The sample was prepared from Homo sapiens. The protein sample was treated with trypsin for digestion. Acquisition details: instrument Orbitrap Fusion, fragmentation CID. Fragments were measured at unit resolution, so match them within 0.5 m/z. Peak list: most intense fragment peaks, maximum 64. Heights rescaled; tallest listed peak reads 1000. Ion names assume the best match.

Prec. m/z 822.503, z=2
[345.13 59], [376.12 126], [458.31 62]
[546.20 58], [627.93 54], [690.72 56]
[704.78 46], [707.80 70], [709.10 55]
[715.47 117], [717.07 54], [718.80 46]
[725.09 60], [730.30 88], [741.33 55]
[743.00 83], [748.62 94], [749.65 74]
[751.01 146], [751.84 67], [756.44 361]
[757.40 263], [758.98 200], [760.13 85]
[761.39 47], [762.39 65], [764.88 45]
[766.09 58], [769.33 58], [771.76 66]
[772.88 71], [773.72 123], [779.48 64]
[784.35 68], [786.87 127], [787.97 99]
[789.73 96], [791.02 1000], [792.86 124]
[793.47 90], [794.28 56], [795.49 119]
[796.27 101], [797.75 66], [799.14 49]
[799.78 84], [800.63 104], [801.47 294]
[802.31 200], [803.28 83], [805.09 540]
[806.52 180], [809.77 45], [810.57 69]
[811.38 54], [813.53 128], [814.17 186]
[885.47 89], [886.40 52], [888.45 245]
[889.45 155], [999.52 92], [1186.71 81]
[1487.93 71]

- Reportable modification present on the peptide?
  Yes, it has a TMT 6/10/11-plex tag on the N-terminus, acetylation on K9 and a TMT 6/10/11-plex tag on K10.

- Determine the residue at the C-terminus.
  K, that is, lysine.

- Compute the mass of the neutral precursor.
  By the relation M = (m/z − 1.00728) × 2, M is 1642.991 Da.

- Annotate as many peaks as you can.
  376.12 y1
546.20 y2
756.44 y4
885.47 y5
1186.71 y8
345.13 b1
458.31 b2
888.45 b6
741.33 b5-H2O
813.53 precursor-H2O++
886.40 y5 13C
889.45 b6 13C

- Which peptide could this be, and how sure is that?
  [+229.1629]-DLSTIEPLK[+42.0106]K[+229.1629] [0.90]; [+229.1629]-DISTLEPLK[+42.0106]K[+229.1629] [0.05]

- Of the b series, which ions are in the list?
  b1, b2 and b6.

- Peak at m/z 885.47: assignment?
  That peak, m/z 885.47, is y5: the last 5 residues (EPLKK), charge 1+.